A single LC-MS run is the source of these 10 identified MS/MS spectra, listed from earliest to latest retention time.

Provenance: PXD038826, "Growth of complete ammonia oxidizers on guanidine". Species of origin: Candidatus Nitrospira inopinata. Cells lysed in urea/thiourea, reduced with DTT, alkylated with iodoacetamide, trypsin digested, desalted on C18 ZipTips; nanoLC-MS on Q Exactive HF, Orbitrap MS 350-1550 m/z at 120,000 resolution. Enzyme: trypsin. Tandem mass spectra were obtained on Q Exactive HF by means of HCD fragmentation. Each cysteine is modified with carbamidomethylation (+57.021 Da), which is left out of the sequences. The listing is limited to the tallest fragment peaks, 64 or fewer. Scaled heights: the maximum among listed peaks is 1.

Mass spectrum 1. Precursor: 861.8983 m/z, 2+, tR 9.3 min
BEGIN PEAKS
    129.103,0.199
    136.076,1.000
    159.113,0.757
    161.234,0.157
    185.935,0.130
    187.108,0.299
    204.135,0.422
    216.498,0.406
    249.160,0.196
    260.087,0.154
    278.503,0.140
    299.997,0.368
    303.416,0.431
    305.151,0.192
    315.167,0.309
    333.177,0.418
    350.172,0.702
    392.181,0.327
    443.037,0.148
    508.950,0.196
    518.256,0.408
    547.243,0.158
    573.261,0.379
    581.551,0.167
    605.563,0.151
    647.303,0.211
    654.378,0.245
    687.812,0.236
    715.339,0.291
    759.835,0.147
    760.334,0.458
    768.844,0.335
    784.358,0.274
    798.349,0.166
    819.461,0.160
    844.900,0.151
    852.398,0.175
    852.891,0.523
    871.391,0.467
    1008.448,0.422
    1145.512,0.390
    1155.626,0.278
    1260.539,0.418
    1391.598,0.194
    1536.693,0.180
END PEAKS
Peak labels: 129.103 [y1-H2O+], 136.076 [Y immonium], 159.113 [a2+], 187.108 [b2+], 204.135 [y2+], 315.167 [y3-H2O+], 333.177 [y3+], 350.172 [b3+], 392.181 [YID internal], 518.256 [y5+], 573.261 [y10++], 647.303 [y6+], 715.339 [b6+], 759.835 [y13-H2O++], 760.334 [b13++], 768.844 [y13++], 784.358 [y7+], 852.398 [b7+], 852.891 [precursor-H2O++], 871.391 [y8+], 1008.448 [y9+], 1145.512 [y10+], 1260.539 [y11+], 1536.693 [y13+]
What it could be: {"SVYIDHHSHEGQEGK": "almost certain"}

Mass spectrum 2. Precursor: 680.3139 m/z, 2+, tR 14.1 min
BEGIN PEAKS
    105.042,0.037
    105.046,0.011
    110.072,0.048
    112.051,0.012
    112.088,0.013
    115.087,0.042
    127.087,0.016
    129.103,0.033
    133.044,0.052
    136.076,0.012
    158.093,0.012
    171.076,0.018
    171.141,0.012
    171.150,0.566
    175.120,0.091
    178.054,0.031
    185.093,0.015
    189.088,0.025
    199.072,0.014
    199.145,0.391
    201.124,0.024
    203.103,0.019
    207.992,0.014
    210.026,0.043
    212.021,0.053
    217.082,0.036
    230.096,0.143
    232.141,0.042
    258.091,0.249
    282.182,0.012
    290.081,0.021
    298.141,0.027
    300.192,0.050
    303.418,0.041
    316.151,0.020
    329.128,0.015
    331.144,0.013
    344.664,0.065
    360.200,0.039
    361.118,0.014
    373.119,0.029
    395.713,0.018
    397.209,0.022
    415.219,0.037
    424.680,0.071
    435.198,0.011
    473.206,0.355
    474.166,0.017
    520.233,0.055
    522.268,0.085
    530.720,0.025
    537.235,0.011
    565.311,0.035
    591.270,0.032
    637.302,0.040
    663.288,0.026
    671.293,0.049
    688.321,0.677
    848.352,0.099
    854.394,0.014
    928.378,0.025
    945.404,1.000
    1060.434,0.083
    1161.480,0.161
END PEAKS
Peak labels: 112.088 [R-NH3 immonium], 133.044 [C(cam) immonium], 158.093 [y1-NH3+], 171.150 [a2+], 175.120 [y1+], 189.088 [TD-CO internal], 199.072 [TD-H2O internal], 199.145 [b2+], 201.124 [VT internal], 217.082 [TD internal], 230.096 [PC-CO internal], 232.141 [y2+], 258.091 [PC internal], 282.182 [b3-H2O+], 298.141 [VTD-H2O internal], 300.192 [b3+], 316.151 [VTD internal], 329.128 [CPA internal], 344.664 [y6++], 360.200 [y3+], 373.119 [DPC internal], 397.209 [b4-H2O+], 415.219 [b4+], 424.680 [y7++], 473.206 [y8++], 474.166 [TDPC internal], 520.233 [y4+], 530.720 [y9++], 591.270 [y5+], 688.321 [y6+], 848.352 [y7+], 928.378 [y8-NH3+], 945.404 [y8+], 1060.434 [y9+], 1161.480 [y10+]
What it could be: {"VVTDPCPACQGR": "almost certain"}

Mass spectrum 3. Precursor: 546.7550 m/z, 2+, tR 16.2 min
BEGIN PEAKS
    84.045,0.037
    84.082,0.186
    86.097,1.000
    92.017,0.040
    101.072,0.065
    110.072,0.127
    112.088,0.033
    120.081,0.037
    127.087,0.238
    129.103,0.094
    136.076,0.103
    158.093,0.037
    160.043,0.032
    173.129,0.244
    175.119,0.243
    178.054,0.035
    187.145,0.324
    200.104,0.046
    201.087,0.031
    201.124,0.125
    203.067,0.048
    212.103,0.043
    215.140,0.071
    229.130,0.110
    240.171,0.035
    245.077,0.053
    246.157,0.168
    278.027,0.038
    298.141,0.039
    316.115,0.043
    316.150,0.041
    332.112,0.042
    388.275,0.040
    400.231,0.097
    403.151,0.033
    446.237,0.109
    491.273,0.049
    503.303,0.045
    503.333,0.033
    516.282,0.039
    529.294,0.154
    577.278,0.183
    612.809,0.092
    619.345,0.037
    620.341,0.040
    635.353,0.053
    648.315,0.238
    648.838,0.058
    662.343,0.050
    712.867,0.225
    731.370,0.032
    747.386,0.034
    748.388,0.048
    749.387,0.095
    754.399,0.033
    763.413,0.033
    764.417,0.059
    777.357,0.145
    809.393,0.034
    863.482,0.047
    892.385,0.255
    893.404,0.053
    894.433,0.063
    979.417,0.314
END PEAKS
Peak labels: 84.045 [E-H2O immonium], 86.097 [L/I immonium], 112.088 [R-NH3 immonium], 158.093 [y1-NH3+], 173.129 [a2+], 175.119 [y1+], 201.087 [EA internal], 201.124 [b2+], 203.067 [SD internal], 229.130 [y2-NH3+], 245.077 [DE internal], 246.157 [y2+], 298.141 [b3-H2O+], 316.115 [DEA internal], 316.150 [b3+], 332.112 [SDE internal], 446.237 [y4+], 577.278 [y5+], 648.315 [y6+], 777.357 [y7+], 892.385 [y8+], 979.417 [y9+]
What it could be: {"ISDEAMAEAR": "almost certain"}

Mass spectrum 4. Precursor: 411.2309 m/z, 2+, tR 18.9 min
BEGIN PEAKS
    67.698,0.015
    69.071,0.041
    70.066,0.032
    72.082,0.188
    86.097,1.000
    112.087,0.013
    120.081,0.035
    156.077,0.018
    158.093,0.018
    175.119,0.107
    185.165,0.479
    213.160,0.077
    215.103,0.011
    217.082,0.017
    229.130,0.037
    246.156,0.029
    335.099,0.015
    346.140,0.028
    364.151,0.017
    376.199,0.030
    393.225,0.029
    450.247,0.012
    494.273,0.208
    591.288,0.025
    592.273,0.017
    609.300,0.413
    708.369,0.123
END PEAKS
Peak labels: 72.082 [V immonium], 86.097 [L/I immonium], 112.087 [R-NH3 immonium], 120.081 [F immonium], 158.093 [y1-NH3+], 175.119 [y1+], 185.165 [a2+], 213.160 [b2+], 215.103 [VD internal], 217.082 [DT internal], 229.130 [y2-NH3+], 246.156 [y2+], 346.140 [DTF-H2O internal], 364.151 [DTF internal], 376.199 [y3-NH3+], 393.225 [y3+], 494.273 [y4+], 591.288 [y5-H2O+], 592.273 [y5-NH3+], 609.300 [y5+], 708.369 [y6+]
What it could be: {"IVDTFAR": "almost certain"}

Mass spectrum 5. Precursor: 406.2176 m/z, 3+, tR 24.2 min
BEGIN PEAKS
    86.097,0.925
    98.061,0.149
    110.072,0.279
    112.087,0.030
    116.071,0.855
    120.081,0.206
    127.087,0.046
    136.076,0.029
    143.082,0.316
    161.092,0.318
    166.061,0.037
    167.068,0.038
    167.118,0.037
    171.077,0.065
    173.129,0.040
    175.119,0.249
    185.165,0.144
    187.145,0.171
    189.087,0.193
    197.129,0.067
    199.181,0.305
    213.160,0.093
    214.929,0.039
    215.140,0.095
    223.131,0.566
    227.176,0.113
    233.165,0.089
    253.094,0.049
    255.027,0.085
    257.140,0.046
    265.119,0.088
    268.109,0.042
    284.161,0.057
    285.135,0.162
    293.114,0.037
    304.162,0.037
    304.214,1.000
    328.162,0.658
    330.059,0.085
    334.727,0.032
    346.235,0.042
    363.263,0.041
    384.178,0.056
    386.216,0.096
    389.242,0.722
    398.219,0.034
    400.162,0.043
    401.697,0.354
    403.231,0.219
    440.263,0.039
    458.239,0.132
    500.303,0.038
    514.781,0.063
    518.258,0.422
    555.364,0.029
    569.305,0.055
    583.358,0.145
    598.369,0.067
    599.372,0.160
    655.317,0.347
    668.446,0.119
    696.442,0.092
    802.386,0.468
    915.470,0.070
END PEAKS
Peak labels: 86.097 [L/I immonium], 110.072 [H immonium], 112.087 [R-NH3 immonium], 120.081 [F immonium], 161.092 [a2+], 171.077 [b2-H2O+], 175.119 [y1+], 187.145 [TL-CO internal], 189.087 [b2+], 197.129 [TL-H2O internal], 199.181 [LI-CO internal], 215.140 [TL internal], 227.176 [LI internal], 253.094 [HD internal], 257.140 [FH-CO internal], 284.161 [b3-H2O+], 285.135 [FH internal], 304.162 [y2+], 328.162 [y5++], 398.219 [IFH internal], 400.162 [FHD internal], 401.697 [y6++], 403.231 [y3+], 458.239 [y7++], 514.781 [y8++], 518.258 [y4+], 655.317 [y5+], 802.386 [y6+], 915.470 [y7+]
What it could be: {"STLIFHDVER": "almost certain"}

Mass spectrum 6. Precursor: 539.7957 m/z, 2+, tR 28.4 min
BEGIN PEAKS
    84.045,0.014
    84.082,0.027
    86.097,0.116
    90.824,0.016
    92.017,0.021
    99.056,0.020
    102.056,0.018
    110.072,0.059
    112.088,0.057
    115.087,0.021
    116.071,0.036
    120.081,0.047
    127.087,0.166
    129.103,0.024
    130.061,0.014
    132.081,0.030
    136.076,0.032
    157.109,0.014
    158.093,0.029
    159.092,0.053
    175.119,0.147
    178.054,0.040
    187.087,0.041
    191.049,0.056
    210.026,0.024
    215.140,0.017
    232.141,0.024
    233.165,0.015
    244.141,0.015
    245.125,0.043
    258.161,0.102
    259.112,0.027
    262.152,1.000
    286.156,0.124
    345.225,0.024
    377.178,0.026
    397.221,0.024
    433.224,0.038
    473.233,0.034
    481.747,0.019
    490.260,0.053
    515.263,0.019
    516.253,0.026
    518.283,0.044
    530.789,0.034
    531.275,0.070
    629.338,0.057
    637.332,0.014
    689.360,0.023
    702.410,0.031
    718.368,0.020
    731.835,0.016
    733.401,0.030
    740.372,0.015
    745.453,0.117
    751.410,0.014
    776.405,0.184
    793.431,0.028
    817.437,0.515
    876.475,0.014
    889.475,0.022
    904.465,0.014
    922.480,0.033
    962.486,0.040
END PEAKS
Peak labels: 86.097 [L/I immonium], 112.088 [R-NH3 immonium], 120.081 [F immonium], 157.109 [y1-H2O+], 158.093 [y1-NH3+], 159.092 [W immonium], 175.119 [y1+], 244.141 [y2-H2O+], 245.125 [y2-NH3+], 258.161 [a2+], 262.152 [y2+], 286.156 [b2+], 377.178 [y3+], 397.221 [y6++], 433.224 [b3+], 481.747 [y7-NH3++], 490.260 [y7++], 516.253 [y4-NH3+], 530.789 [precursor-H2O++], 629.338 [y5-NH3+], 702.410 [b5+], 776.405 [y6-NH3+], 793.431 [y6+], 817.437 [b6+], 876.475 [a7+], 904.465 [b7+], 962.486 [y7-NH3+]
What it could be: {"VWFIRDSR": "almost certain"}

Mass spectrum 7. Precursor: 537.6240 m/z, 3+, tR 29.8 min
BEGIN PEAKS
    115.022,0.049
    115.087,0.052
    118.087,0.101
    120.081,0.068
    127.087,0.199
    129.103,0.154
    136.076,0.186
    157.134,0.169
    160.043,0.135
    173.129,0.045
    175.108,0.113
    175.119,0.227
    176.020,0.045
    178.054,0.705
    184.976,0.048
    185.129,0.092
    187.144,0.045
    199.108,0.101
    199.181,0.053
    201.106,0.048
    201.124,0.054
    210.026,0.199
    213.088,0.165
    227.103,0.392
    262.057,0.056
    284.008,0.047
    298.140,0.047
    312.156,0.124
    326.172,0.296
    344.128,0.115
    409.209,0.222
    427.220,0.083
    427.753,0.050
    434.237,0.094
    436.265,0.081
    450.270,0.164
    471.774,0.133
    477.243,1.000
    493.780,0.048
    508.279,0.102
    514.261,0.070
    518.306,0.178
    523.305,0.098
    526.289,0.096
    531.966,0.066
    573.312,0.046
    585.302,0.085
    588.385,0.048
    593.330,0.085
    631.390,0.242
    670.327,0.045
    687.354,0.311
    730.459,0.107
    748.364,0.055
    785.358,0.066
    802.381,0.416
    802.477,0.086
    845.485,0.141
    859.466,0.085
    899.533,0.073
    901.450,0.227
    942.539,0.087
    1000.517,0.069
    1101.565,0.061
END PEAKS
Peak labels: 118.087 [y1+], 157.134 [a2+], 175.108 [y2+], 185.129 [b2+], 298.140 [APE internal], 326.172 [PEV internal], 427.220 [PEVT internal], 526.289 [PEVTV internal], 573.312 [y6+], 593.330 [b6-H2O+], 670.327 [y7-NH3+], 687.354 [y7+], 785.358 [y8-NH3+], 802.381 [y8+], 901.450 [y9+], 1000.517 [y10+], 1101.565 [y11+]
What it could be: {"IAPEVTVVDNRQGGGV": "almost certain"}

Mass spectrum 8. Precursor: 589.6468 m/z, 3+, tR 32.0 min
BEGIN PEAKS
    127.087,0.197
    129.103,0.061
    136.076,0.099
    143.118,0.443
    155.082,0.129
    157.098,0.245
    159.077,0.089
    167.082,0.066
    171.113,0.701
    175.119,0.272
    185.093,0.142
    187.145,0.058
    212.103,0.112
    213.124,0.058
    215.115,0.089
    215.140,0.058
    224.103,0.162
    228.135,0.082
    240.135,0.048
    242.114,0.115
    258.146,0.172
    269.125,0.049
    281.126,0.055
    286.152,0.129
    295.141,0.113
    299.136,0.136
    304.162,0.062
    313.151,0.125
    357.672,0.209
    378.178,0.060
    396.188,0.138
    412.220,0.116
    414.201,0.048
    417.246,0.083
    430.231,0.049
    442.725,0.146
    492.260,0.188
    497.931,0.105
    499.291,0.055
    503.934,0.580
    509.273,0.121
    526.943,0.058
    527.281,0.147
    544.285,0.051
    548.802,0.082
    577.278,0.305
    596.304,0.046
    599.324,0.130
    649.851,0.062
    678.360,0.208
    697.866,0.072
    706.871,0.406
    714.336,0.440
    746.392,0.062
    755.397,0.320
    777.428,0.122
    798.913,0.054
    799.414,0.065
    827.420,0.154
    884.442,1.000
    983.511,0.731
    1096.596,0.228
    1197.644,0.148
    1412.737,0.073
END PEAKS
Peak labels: 127.087 [PG-CO internal], 129.103 [VG-CO internal], 143.118 [a2+], 155.082 [PG internal], 157.098 [VG internal], 159.077 [AS internal], 167.082 [SP-H2O internal], 171.113 [b2+], 175.119 [y1+], 185.093 [SP internal], 187.145 [TI-CO internal], 212.103 [PGG internal], 215.140 [TI internal], 224.103 [SPG-H2O internal], 240.135 [b3-H2O+], 242.114 [SPG internal], 258.146 [b3+], 286.152 [y2-H2O+], 299.136 [SPGG internal], 304.162 [y2+], 313.151 [ASPG internal], 357.672 [y5++], 412.220 [b5+], 414.201 [PGGTT internal], 417.246 [y3+], 442.725 [y7++], 492.260 [y8++], 503.934 [y14+++], 527.281 [PGGTTI internal], 548.802 [y9++], 577.278 [y4+], 599.324 [y10++], 649.851 [y11++], 678.360 [y12++], 697.866 [y13-H2O++], 706.871 [y13++], 714.336 [y5+], 746.392 [y14-H2O++], 755.397 [y14++], 798.913 [y15++], 799.414 [y15++ iso1], 827.420 [y6+], 884.442 [y7+], 983.511 [y8+], 1096.596 [y9+], 1197.644 [y10+], 1412.737 [y13+]
What it could be: {"VASPGGTTIVGLHCLER": "almost certain"}

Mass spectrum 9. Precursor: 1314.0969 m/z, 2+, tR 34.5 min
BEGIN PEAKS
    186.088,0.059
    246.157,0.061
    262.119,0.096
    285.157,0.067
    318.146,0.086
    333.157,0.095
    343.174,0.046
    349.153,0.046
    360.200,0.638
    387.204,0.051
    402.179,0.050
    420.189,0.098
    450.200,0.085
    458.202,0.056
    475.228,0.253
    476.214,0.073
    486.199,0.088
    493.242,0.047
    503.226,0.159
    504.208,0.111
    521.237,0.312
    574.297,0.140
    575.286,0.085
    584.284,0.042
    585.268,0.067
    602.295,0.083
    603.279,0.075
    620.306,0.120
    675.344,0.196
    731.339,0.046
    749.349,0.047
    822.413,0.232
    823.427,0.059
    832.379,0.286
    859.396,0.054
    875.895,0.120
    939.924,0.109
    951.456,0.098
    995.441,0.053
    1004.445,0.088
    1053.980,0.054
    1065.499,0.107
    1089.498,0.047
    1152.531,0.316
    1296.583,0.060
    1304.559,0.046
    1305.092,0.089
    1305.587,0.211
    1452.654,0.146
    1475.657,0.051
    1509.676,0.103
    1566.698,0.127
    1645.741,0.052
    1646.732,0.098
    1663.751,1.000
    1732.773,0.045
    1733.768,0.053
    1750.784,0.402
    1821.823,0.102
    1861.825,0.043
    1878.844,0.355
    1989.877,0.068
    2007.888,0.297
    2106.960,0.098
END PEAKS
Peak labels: 186.088 [NA internal], 246.157 [y2+], 262.119 [FN internal], 285.157 [NAV internal], 318.146 [b3-H2O+], 333.157 [FNA internal], 343.174 [y3-NH3+], 349.153 [SFN internal], 360.200 [y3+], 420.189 [SFNA internal], 450.200 [b4+], 458.202 [y4-NH3+], 475.228 [y4+], 493.242 [a5+], 503.226 [b5-H2O+], 504.208 [b5-NH3+], 521.237 [b5+], 574.297 [y5+], 602.295 [b6-H2O+], 603.279 [b6-NH3+], 620.306 [b6+], 675.344 [y6+], 731.339 [b7-H2O+], 749.349 [b7+], 822.413 [y7+], 832.379 [y15++], 859.396 [b9-H2O+], 875.895 [y16++], 939.924 [y18++], 951.456 [y8+], 995.441 [y19-H2O++], 1004.445 [y19++], 1053.980 [y20++], 1065.499 [y9+], 1089.498 [y21++], 1152.531 [y10+], 1305.092 [precursor-H2O++], 1305.587 [precursor-NH3++], 1452.654 [y12+], 1475.657 [b15+], 1509.676 [y13+], 1566.698 [y14+], 1645.741 [y15-H2O+], 1646.732 [y15-NH3+], 1663.751 [y15+], 1732.773 [y16-H2O+], 1733.768 [y16-NH3+], 1750.784 [y16+], 1821.823 [y17+], 1861.825 [y18-NH3+], 1878.844 [y18+], 1989.877 [y19-H2O+], 2007.888 [y19+], 2106.960 [y20+]
What it could be: {"TSFNAVEGASPGGHYSNEFTVDNAR": "almost certain"}

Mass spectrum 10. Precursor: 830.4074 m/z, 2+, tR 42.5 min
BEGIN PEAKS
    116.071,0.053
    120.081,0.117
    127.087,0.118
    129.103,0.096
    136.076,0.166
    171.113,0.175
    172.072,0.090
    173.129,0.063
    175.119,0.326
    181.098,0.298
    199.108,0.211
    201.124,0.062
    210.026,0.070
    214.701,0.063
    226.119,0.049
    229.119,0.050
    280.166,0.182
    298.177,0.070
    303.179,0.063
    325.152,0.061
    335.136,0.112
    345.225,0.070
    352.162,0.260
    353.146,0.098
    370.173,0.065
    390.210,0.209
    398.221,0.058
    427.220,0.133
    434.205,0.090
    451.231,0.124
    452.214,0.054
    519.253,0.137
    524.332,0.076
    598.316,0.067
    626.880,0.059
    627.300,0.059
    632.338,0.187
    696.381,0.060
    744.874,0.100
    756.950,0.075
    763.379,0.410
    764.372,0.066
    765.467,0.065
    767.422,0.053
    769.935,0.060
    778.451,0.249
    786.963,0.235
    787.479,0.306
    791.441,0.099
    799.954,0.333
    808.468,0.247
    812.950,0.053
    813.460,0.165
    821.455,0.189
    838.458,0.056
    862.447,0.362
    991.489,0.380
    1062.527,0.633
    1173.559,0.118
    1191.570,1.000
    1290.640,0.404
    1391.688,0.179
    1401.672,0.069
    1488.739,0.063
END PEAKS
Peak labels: 171.113 [PT-CO internal], 172.072 [b2+], 173.129 [TV-CO internal], 175.119 [y1+], 181.098 [PT-H2O internal], 199.108 [PT internal], 201.124 [TV internal], 229.119 [VE internal], 280.166 [PTV-H2O internal], 298.177 [PTV internal], 303.179 [y3+], 352.162 [b4-H2O+], 353.146 [b4-NH3+], 370.173 [b4+], 390.210 [y4+], 427.220 [PTVE internal], 451.231 [b5-H2O+], 452.214 [b5-NH3+], 519.253 [y5+], 627.300 [PTVEAE internal], 632.338 [y6+], 744.874 [y14++], 763.379 [y7+], 862.447 [y8+], 991.489 [y9+], 1062.527 [y10+], 1173.559 [y11-H2O+], 1191.570 [y11+], 1290.640 [y12+], 1391.688 [y13+], 1488.739 [y14+]
What it could be: {"GNPTVEAEVMLESGAR": "almost certain"}